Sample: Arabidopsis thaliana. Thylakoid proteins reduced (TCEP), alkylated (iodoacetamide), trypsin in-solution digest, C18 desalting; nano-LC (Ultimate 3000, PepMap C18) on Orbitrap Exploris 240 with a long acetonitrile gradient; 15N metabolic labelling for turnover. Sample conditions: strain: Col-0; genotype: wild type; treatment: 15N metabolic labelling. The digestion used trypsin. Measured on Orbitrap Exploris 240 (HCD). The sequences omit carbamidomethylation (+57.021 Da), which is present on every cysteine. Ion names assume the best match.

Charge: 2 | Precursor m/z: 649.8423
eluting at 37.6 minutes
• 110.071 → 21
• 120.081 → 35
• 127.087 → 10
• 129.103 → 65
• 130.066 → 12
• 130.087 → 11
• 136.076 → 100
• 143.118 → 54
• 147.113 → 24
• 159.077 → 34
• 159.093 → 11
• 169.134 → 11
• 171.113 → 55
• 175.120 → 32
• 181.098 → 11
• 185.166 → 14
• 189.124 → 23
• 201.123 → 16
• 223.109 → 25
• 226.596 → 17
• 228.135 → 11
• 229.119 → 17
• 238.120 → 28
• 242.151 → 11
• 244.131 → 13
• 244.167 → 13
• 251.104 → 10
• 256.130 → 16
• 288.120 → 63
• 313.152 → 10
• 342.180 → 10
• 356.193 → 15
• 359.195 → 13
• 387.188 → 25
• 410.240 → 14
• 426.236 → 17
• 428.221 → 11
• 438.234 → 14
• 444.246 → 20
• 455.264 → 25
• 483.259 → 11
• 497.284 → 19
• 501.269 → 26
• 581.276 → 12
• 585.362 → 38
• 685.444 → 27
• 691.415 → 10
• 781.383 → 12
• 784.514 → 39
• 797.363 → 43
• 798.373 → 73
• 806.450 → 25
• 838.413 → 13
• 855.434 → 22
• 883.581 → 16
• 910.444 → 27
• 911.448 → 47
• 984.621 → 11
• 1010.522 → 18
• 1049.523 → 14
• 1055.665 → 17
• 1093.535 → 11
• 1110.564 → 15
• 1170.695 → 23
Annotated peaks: 189.124 is y2 +LG, 444.246 is y5 +PTG, 501.269 is y6 +G, 171.113 is b2 +LG, 242.151 is b3 +A, 356.193 is b4 +N, 455.264 is b5 +V, 855.434 is b10, 1110.564 is b13 +PTG, 228.135 is y3-H2O, 426.236 is y5-H2O, 483.259 is y6-H2O, 438.234 is b5-NH3, 781.383 is b9-NH3, 838.413 is b10-NH3, 1093.535 is b13-NH3, 143.118 is a2, 238.120 is internal GPT-H2O, 244.131 is internal VGS, 256.130 is internal GPT, 313.152 is internal GPTG, 342.180 is internal GANV
Best hit: LGANVGSAQGPTGLG
Conf.: high, 99%
Next best: none
Chemical formula: C54H91N17O20; Calculated mass: 1297.6626 Da; Precursor error: +5.7 ppm; Intensity explained: 29%; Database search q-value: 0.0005; Organism: Arabidopsis thaliana; Neutral mass: 1297.670 Da